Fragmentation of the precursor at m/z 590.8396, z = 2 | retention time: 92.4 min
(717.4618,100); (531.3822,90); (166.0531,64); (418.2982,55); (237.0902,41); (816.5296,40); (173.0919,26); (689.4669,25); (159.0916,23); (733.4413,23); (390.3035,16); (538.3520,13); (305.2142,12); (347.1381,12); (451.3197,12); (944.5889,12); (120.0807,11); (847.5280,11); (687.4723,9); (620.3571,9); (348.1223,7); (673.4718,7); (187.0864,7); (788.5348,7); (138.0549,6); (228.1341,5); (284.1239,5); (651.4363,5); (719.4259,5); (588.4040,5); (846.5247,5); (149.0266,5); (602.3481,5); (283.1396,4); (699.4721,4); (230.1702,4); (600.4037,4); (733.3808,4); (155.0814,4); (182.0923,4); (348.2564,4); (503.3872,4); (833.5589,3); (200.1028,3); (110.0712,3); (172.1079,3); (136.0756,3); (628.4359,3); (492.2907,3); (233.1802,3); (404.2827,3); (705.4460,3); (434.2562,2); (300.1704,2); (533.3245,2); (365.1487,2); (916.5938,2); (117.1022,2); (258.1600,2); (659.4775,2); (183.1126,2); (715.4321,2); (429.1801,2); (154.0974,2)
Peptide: [+304.2071]-ILWVQAM[+15.9949] (99%)
Elemental formula: C49[13C]7H90N10[15N]2O13S
Calculated mass: 1179.6647 Da
Share of listed intensity explained: 72%
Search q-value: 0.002
Measured neutral mass: 1179.665 Da
Specificity: one end was not made by the enzyme
Order not fixed by the main ion series: none
Identified fragments: {"y1": 166.0531, "y2": 237.0902, "y3": 365.1487, "b1": 418.2982, "b2": 531.3822, "b3": 717.4618, "b4": 816.5296, "b5": 944.5889, "y2-CH4SO": 173.0919, "y3-H2O": 347.1381, "y3-NH3": 348.1223, "a1": 390.3035, "a2": 503.3872, "a3": 689.4669, "a4": 788.5348, "a5": 916.5938, "internal QA-CO": 172.1079, "internal QA": 200.1028, "internal VQ": 228.1341, "internal LW": 300.1704, "W immonium": 159.0916, "tag ion": 305.2142}

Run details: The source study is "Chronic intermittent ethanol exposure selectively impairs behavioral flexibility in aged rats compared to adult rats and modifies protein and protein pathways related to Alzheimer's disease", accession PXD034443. Sample from Rattus norvegicus. Conditions of this sample: material: hippocampus; time: aged (70 weeks old at start); tmt mix: ethanol gavage and water gavage rats; fraction: 18. Protease: trypsin. Analysis was carried out on Q Exactive HF.